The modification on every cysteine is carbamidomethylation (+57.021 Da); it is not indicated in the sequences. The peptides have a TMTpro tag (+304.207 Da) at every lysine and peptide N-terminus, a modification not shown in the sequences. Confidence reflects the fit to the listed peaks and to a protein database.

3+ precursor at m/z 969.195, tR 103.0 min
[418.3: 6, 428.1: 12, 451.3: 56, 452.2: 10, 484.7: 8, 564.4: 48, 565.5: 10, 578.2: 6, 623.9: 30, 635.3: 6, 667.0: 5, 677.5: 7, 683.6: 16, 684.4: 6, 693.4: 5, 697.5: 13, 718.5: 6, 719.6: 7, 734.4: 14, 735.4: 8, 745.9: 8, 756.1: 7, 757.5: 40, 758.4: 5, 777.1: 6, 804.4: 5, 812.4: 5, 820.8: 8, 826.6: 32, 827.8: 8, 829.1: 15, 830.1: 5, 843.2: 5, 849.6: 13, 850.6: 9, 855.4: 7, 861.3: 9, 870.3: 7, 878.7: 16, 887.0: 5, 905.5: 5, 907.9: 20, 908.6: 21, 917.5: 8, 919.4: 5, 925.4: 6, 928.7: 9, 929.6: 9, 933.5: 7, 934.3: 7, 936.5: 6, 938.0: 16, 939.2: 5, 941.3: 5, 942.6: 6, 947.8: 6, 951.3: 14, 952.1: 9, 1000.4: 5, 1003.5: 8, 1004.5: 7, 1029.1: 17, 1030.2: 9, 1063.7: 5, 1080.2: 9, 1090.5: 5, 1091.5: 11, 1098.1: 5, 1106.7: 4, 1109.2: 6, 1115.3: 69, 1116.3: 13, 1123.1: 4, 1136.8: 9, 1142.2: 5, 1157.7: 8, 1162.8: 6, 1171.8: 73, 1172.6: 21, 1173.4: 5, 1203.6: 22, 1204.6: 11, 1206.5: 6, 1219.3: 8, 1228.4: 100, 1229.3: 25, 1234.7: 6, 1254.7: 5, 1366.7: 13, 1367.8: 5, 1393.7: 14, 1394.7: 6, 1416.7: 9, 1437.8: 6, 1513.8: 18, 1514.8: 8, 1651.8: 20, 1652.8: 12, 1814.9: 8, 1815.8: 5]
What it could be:
1) IINDDQSLYADVYLEDGLIK 0.99
Protein: Dihydropyrimidinase-related protein 1 (CRMP1, Q14194) | Precursor neutral mass: 2904.563 Da | Order not shown by the fragments: I2-Q6, L14-E15
Matched peaks:
ion	m/z
b1	418.3
y1	451.3
y1 M+1	452.2
y2	564.4
y2 M+1	565.5
y3	677.5
b10^2	719.6
y4	734.4
y4 M+1	735.4
b11^2	777.1
b12^2	826.6
y5	849.6
y5 M+1	850.6
b13^2	907.9
y13^2	908.6
b6	1003.5
b15^2	1029.1
b7	1090.5
y7	1091.5
b17^2	1115.3
b18^2	1171.8
b8	1203.6
b8 M+1	1204.6
b19^2	1228.4
y8	1254.7
b9	1366.7
b9 M+1	1367.8
b10	1437.8
b12	1651.8
b12 M+1	1652.8
b13	1814.9
b13 M+1	1815.8

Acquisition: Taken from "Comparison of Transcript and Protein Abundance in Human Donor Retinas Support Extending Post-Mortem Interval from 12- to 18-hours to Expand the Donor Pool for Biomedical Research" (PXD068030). Source species: Homo sapiens. Conditions of this sample: material: retina (macular punch inferior to fovea); mixed in multiplex: post-mortem interval 12 h and 18 h, 7 donors; fraction: high pH fraction 25% acetonitrile. Proteolysis was carried out with trypsin. Fragmentation by CID; spectra measured on Orbitrap Eclipse. MS2 resolution: low (0.5 m/z tolerance).